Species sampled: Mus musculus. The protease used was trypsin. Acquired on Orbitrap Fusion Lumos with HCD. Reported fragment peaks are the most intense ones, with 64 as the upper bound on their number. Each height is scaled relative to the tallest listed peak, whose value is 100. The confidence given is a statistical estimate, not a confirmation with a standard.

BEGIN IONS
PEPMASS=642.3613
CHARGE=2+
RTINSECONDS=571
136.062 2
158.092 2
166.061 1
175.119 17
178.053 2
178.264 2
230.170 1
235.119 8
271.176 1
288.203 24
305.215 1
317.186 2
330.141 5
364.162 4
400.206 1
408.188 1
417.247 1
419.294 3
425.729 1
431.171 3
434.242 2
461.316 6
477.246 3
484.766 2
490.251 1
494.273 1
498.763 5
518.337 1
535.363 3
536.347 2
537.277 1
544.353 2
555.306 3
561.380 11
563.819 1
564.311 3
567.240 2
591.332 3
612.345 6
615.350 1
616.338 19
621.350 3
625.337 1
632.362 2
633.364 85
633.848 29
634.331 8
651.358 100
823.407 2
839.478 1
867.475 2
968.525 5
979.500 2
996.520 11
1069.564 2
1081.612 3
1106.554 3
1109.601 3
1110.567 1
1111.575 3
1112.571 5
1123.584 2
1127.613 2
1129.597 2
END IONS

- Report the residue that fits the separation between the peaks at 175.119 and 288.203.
  A residue mass of 113.084, that of leucine or isoleucine (L/I), matches the observed gap of 113.084.

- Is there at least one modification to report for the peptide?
  Affirmative: a TMTpro tag on the N-terminus.

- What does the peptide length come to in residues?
  8 amino acid residues.

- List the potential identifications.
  {"(tmtpro)-RGDPHELR": "99%"}

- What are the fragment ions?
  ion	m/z
y1-NH3	158.09
y1	175.12
internal PH	235.12
y2-NH3	271.18
y2	288.20
intact tag	305.22
internal PHE	364.16
y3	417.25
b5-NH3²⁺	425.73
b5²⁺	434.24
b1	461.32
internal PHEL	477.25
b6-NH3²⁺	490.25
b6²⁺	498.76
b2	518.34
y4-NH3	537.28
b7²⁺	555.31
b3-H2O	615.35
b3-NH3	616.34
b3	633.36
precursor-NH3²⁺	633.85
y5-NH3	634.33
y5	651.36
y7	823.41
a5	839.48
b5	867.48
a6	968.53
b6-NH3	979.50
b6	996.52
a7	1081.61
b7	1109.60

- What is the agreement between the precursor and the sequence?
  Calculated m/z 642.3606 implies an error of +1.1 ppm.

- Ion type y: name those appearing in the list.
  y1, y2, y3, y5 and y7.